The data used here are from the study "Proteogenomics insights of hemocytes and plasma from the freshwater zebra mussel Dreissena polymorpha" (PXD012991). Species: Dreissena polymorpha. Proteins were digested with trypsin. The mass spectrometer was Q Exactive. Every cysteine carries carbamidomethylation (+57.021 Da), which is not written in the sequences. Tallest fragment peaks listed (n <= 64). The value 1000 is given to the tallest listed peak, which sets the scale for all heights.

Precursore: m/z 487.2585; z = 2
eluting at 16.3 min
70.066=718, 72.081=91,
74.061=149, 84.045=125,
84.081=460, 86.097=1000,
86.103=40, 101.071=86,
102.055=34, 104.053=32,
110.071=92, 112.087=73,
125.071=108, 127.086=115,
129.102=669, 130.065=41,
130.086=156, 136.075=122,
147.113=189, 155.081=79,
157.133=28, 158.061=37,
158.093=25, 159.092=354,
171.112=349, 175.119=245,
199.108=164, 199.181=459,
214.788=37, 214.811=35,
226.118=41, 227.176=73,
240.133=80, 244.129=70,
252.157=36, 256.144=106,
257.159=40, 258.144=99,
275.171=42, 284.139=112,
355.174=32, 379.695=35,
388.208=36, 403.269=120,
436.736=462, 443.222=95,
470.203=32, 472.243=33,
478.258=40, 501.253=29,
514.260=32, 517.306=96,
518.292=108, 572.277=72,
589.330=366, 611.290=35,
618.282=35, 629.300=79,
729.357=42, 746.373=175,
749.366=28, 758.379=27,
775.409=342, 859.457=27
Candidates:
1. TPWADKQK 99%
Elemental formula: C44H68N12O13 | Mass error: -0.4 ppm | Explained intensity: 61% | Source protein: Tetraspanin (DPMN_190152, A0A9D4DVE7) | Location: 166-173 | Measured neutral mass: 972.502 Da
Ion assignments:
70.066: P immonium
74.061: a1+
84.045: Q-NH3 immonium
84.081: K-NH3 immonium
101.071: Q immonium
129.102: y1-H2O+
130.086: y1-NH3+
147.113: y1+
159.092: W immonium
171.112: a2+
199.108: b2+
244.129: int(DK)
256.144: int(PW-CO)
257.159: y2-H2O+
258.144: y2-NH3+
275.171: y2+
284.139: int(PW)
355.174: int(PWA)
379.695: y6-NH3++
388.208: y6++
403.269: y3+
436.736: y7++
443.222: int(ADKQ)
470.203: int(PWAD)
478.258: precursor-H2O++
518.292: y4+
589.330: y5+
758.379: y6-NH3+
775.409: y6+